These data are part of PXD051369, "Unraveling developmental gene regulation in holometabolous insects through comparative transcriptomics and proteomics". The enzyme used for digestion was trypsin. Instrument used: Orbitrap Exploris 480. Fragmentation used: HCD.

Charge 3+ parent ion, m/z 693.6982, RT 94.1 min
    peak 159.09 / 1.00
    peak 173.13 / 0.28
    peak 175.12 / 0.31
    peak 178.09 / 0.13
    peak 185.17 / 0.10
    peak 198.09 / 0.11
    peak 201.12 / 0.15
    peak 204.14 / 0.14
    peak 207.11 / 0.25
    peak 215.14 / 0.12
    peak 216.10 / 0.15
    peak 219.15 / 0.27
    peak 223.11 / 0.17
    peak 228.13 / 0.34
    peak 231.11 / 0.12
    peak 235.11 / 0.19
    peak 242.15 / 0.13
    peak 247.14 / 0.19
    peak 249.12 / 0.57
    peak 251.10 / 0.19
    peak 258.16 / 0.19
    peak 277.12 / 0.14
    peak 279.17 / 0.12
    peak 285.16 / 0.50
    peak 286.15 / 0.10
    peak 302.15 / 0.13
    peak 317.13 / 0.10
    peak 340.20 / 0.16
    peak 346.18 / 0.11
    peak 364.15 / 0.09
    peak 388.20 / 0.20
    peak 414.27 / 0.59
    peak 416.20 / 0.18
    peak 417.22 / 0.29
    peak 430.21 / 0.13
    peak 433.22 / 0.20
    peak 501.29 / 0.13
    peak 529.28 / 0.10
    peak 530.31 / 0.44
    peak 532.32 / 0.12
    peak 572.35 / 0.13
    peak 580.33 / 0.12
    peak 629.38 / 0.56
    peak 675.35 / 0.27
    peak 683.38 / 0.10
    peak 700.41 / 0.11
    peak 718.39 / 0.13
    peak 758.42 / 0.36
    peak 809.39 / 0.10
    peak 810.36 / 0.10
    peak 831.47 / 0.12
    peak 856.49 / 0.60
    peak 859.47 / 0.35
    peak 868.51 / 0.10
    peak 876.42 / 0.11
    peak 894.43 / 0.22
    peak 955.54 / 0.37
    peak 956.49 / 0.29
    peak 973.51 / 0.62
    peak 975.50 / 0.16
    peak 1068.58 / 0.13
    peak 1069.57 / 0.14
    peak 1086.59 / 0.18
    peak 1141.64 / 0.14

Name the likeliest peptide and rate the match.
YSLTGGTVDVINTEVINQR, 0.99

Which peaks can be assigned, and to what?
m/z 175.12: y(1)
m/z 198.09: int. TGG-H2O
m/z 216.10: int. TGG
m/z 223.11: a(2)
m/z 251.10: b(2)
m/z 286.15: y(2)-NH3
m/z 346.18: b(3)-H2O
m/z 417.22: y(3)
m/z 530.31: y(4)
m/z 629.38: y(5)
m/z 758.42: y(6)
m/z 859.47: y(7)
m/z 876.42: b(9)-H2O
m/z 894.43: b(9)
m/z 956.49: y(8)-NH3
m/z 973.51: y(8)
m/z 1068.58: y(9)-H2O
m/z 1069.57: y(9)-NH3
m/z 1086.59: y(9)

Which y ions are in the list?
y1, y3, y4, y5, y6, y7, y8 and y9.

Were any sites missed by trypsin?
None were missed.